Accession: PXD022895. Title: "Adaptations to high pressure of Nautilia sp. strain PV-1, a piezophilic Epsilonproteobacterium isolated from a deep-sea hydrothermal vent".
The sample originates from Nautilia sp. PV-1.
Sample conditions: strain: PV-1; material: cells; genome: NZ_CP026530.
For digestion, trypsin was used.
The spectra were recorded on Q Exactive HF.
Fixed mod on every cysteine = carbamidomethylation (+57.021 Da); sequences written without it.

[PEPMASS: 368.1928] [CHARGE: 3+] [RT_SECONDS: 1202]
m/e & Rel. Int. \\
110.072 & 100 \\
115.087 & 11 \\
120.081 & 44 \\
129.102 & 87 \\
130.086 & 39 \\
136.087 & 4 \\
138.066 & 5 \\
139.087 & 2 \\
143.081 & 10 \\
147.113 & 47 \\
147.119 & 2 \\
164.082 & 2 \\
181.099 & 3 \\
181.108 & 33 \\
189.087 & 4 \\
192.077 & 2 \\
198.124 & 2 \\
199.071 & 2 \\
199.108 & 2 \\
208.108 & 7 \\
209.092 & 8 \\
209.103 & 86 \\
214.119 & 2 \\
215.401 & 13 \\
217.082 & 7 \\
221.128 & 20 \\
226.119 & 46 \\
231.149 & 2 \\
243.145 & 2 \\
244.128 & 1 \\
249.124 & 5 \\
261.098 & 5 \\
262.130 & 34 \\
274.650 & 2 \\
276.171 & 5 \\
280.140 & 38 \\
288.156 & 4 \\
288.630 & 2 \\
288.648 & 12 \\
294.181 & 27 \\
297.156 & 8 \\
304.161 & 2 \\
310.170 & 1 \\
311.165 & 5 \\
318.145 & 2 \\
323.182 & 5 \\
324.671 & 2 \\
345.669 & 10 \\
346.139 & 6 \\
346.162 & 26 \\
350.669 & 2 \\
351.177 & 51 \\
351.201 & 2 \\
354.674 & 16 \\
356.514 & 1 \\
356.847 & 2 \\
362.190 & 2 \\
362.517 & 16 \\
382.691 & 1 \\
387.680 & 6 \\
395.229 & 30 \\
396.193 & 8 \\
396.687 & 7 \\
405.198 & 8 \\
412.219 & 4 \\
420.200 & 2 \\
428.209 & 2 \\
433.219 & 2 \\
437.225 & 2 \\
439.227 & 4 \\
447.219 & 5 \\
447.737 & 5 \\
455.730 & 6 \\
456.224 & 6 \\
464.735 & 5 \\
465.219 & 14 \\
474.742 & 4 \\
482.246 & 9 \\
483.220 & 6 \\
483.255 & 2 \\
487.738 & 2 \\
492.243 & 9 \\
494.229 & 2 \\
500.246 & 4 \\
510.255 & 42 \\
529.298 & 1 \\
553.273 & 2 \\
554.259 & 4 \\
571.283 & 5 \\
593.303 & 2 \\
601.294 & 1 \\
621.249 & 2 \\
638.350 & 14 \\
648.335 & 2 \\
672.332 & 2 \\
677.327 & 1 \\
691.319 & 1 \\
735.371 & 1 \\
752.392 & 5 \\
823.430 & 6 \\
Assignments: 110.072 = imm H, 129.102 = y1-H2O, 209.103 = b2, 351.177 = b4, 147.113 = y1, 120.081 = imm F, 510.255 = y4, 130.086 = y1-NH3, 280.140 = b3, 262.130 = b3-H2O, 181.108 = a2, 395.229 = y3, 294.181 = y2, 346.162 = b7-NH3++, 221.128 = TF-CO internal, 354.674 = b7++, 362.517 = p-NH3+++, 638.350 = y5, 465.219 = b5, 288.648 = b6-NH3++, 115.087 = AA-CO internal, 345.669 = b7-H2O++, 143.081 = AA internal, 492.243 = y4-H2O, 396.193 = b8-H2O++, 405.198 = b8++, 217.082 = DT internal, 396.687 = b8-NH3++, 823.430 = y7, 276.171 = y2-H2O, 323.182 = a4, 311.165 = y5-NH3++, 249.124 = TF internal, 447.737 = y8++, 752.392 = y6, 189.087 = DT-CO internal, 439.227 = y8-NH3++, 474.742 = y9-NH3++, 288.156 = b6-H2O++, 412.219 = y7++, 437.225 = a5, 243.145 = NK internal, 483.255 = y9++, 214.119 = AAA internal, 362.190 = p-H2O+++, 199.071 = DT-H2O internal, 735.371 = y6-NH3, 244.128 = KD internal, 691.319 = b7-NH3
Candidate: HAAANKDTFK, probability 99%
Modified residues: none
Molecular formula: C48H75N15O15
Calculated monoisotopic mass: 1101.5567 Da
Precursor error: -0.1 ppm
Bond coverage: 9 of 9